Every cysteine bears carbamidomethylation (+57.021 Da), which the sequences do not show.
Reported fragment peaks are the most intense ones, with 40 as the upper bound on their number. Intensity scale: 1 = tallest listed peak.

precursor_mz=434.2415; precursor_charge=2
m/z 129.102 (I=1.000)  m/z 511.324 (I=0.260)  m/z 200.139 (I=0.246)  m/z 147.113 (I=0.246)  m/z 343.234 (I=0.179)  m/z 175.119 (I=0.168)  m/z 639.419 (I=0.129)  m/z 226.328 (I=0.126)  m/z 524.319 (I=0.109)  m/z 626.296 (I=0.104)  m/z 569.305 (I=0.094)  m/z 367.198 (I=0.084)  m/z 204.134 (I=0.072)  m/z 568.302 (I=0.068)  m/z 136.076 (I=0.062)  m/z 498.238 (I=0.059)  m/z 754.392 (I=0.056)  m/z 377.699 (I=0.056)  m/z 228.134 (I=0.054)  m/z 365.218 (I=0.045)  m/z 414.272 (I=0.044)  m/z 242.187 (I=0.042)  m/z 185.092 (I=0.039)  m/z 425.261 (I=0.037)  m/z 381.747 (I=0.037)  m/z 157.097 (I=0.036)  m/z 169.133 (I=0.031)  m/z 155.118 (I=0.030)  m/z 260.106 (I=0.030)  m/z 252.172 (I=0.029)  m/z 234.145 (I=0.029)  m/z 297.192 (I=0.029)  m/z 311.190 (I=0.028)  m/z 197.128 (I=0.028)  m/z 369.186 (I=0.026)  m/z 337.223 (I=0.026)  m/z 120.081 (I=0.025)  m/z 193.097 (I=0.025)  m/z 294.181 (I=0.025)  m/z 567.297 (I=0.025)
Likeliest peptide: LKQMYGK, 99%
Chemical formula: C39H66N10O10S; Monoisotopic mass: 866.4684 Da; Share of listed intensity explained: 47%; Backbone bonds with an ion: 6 of 6; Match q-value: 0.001; Source protein: ATP synthase peripheral stalk subunit F6, mitochondrial (Atp5pf, P21571); Residues: 78-84; Taxon: Rattus norvegicus
Peak assignments: y1-H2O+ (129.102), imm Y (136.076), y1+ (147.113), y2+ (204.134), b2+ (242.187), y3+ (367.198), y6-NH3++ (369.186), y6++ (377.699), y4+ (498.238), y5+ (626.296), y6+ (754.392)
Apparently also in the isolation window: NLKPAPVK (2+), giving b2+ (228.134), y3+ (343.234), y4+ (414.272), y5+ (511.324), b5+ (524.319), y6+ (639.419)

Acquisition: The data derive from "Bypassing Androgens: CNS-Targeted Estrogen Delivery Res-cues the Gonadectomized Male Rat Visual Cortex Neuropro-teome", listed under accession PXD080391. Material from Rattus norvegicus was analysed. Sample details: strain: Brown Norway; material: visual cortex. Enzymatic digestion was performed using trypsin. Instrument of acquisition: Orbitrap Exploris 480.